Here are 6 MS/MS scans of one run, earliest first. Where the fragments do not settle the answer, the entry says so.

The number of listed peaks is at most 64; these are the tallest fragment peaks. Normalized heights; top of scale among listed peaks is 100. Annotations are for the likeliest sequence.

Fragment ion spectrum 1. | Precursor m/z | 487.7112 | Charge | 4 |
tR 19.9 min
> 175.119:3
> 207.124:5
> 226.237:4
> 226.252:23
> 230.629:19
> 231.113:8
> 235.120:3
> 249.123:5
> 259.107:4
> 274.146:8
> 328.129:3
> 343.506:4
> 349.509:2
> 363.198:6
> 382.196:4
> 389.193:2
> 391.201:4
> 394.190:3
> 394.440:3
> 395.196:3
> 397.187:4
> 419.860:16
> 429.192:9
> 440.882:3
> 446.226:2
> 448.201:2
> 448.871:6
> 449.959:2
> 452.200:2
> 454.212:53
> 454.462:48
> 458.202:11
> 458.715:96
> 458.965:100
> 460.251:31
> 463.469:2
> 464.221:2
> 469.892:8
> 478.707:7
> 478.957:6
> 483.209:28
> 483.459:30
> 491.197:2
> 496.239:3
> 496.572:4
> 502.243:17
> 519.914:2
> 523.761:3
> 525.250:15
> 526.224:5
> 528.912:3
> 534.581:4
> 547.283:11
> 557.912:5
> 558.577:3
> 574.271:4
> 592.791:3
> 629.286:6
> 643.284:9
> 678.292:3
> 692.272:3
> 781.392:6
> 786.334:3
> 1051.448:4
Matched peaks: y4 460.251; p-NH3++++ 483.459; p-H2O++++ 483.209; y4++ 230.629; y13+++ 502.243; y5 547.283; y5++ 274.146; y12+++ 469.892; y7 781.392; y3 363.198; y14+++ 557.912; a2 249.123; b2-H2O 259.107; y7++ 391.201; y7-H2O++ 382.196; y10+++ 395.196; y9++ 523.761; y11+++ 440.882; b11-H2O++ 692.272; y1 175.119; y8-H2O++ 446.226; y9+++ 349.509
Proposed peptides: {"EFS(ph)PSHHHQPHSPSTR": "75%", "EFSPS(ph)HHHQPHSPSTR": "20%"}
Localization is not certain.

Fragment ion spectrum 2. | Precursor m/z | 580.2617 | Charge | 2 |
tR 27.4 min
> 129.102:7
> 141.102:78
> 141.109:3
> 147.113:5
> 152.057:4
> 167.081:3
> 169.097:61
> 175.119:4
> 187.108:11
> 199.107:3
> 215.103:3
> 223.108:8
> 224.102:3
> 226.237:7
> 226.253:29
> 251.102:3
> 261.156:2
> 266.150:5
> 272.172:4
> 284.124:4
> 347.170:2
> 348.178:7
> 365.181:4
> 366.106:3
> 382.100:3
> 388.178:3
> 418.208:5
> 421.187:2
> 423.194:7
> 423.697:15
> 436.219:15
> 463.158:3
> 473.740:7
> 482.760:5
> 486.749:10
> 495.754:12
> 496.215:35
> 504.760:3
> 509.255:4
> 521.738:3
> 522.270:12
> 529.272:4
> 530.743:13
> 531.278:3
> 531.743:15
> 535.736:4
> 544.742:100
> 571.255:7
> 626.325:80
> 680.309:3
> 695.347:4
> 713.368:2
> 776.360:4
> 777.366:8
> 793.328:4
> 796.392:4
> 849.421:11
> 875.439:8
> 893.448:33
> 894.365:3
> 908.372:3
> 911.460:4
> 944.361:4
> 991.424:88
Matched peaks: y9++ 544.742; y8 991.424; y5 626.325; a2 141.102; b2 169.097; y8++ 496.215; y8-H3PO4 893.448; b5-H3PO4 436.219; y9-H3PO4++ 495.754; p-H2O++ 571.255; y6-H3PO4++ 348.178; b3 266.150; y9-H2O++ 535.736; y7-H3PO4 796.392; y6 793.328; y6-H3PO4 695.347; y1 175.119; y4 529.272; internal PT 199.107; internal PTS(ph) 366.106; y7 894.365; internal PPTS(ph) 463.158
Proposed peptides: {"APPTS(ph)PPQER": "99%"}
Formula: C46H75N14O19P; Species: Arabidopsis thaliana

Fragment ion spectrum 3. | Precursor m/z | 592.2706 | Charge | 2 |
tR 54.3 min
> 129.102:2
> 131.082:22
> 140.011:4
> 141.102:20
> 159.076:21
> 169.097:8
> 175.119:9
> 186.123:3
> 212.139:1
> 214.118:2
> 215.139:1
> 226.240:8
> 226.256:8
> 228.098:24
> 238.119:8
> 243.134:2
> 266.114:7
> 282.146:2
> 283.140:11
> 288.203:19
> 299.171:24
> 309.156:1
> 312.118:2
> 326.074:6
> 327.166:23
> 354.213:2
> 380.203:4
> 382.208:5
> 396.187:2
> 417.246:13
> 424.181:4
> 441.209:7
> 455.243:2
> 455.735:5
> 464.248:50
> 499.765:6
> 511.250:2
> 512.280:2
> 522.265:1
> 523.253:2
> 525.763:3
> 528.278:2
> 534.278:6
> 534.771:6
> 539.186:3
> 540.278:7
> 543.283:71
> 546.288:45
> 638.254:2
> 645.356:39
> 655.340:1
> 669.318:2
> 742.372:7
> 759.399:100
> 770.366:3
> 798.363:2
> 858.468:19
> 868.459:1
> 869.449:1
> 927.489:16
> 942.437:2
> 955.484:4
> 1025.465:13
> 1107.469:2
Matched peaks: y6 759.399; p-H3PO4++ 543.283; y8-H3PO4++ 464.248; y4 546.288; y5 645.356; b3-H3PO4 228.098; b4-H3PO4 327.166; a2 131.082; b2 159.076; y2 288.203; y7 858.468; y8-H3PO4 927.489; y3 417.246; y8 1025.465; y1 175.119; y6-NH3 742.372; b5-H3PO4 441.209; b6-H3PO4 540.278; b3 326.074; y9-H3PO4++ 499.765; y6++ 380.203; b5 539.186; internal VN-CO 186.123; internal VN 214.118; y4-H2O 528.278; b8-H3PO4 798.363; b6 638.254; internal EL 243.134; b7-H3PO4 669.318; internal EL-CO 215.139
Proposed peptides: {"SAS(ph)VNVEELR": "99%"}
Formula: C45H79N14O21P

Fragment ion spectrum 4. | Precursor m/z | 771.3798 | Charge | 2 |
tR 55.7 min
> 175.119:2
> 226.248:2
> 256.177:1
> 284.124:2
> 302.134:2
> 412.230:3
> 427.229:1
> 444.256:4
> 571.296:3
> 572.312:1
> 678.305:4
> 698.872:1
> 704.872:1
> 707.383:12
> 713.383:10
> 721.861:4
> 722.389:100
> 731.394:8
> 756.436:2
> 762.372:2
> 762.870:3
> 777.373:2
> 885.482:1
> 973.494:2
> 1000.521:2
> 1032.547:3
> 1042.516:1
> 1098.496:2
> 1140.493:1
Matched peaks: p-H3PO4++ 722.389; y4 444.256; y9 1032.547; b4-H3PO4 412.230; p-NH3++ 762.870; b9 1098.496; y7 756.436; p-H2O++ 762.372; y1 175.119; b9-H3PO4 1000.521; y5 572.312; y4-NH3 427.229; b2 256.177; y8 885.482
Proposed peptides: {"RVSS(ph)FEALQPATR": "55%", "RVS(ph)SFEALQPATR": "40%"}
Localization is not certain.

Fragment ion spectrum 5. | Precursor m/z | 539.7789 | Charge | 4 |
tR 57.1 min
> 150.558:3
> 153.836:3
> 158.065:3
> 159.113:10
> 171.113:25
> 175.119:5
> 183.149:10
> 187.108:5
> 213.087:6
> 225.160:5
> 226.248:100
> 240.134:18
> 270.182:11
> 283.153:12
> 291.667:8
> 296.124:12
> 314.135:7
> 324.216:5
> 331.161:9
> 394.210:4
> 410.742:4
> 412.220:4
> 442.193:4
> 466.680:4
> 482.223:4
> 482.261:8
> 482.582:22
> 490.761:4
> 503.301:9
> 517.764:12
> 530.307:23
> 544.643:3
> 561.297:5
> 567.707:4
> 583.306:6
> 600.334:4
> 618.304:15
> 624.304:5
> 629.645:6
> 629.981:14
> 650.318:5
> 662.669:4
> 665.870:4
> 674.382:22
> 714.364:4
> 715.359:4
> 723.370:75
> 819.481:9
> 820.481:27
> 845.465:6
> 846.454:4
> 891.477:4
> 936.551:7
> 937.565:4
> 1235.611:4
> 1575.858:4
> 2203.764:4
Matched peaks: y12++ 723.370; b2 171.113; y12-H3PO4++ 674.382; y12+++ 482.582; y10++ 618.304; y16+++ 13C 629.981; y8++ 517.764; internal PDT-H2O 296.124; b3 270.182; y4 503.301; b5 482.261; internal PDT 314.135; y8-H3PO4 936.551; b6 583.306; y16+++ 629.645; y15-H3PO4++ 846.454; y12-H2O++ 714.364; internal PDTQ 442.193; internal PLSN 412.220; y17+++ 662.669
Proposed peptides: {"VAVPDTQPLSNPPRT(ph)PMKK": "98%"}
Formula: C91H155N26O30PS; Species: Arabidopsis thaliana

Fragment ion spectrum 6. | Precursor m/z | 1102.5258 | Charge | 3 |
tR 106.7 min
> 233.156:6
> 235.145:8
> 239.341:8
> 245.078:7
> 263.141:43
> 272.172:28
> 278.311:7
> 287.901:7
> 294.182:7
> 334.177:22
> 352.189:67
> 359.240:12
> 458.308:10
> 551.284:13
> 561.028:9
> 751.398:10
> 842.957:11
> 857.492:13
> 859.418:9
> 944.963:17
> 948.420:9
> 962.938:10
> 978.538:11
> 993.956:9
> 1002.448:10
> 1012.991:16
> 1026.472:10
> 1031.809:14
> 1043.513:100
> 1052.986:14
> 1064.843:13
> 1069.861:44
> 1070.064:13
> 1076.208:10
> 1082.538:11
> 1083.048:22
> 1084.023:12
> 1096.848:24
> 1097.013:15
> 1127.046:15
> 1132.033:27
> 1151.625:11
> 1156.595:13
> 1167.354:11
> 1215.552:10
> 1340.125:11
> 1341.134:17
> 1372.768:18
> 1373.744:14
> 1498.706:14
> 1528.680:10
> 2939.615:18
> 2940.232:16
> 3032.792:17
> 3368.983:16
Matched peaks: y10 1043.513; p-H3PO4+++ 1069.861; y2 272.172; b19++ 1132.033; p-NH3+++ 1096.848; b19-H3PO4++ 1083.048; b17-H3PO4++ 944.963; y18++ 1012.991; y20++ 1127.046; y27+++ 1031.809; y11 1156.595; y24-H3PO4++ 1340.125; y10-NH3 1026.472; b21-NH3++ 1215.552; y8 859.418; b17++ 993.956; internal ED 245.078
Proposed peptides: {"LVTSKS(ph)ELDLDHPNIEDYLPSGSSINEPR": "75%", "LVTS(ph)KSELDLDHPNIEDYLPSGSSINEPR": "10%", "another sequence or form": "15%"}
Localization is not certain.
Species: Arabidopsis thaliana

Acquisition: Material from Arabidopsis thaliana was analysed. Recorded for this sample: strain: Col-0; genotype: wild type; material: root; treatment: abscisic acid (ABA); dose: 50 µM; time: 0 min; extract: phosphopeptide enrichment (HAMMOC). Protease used: trypsin. MS/MS on Q Exactive, fragmentation by HCD.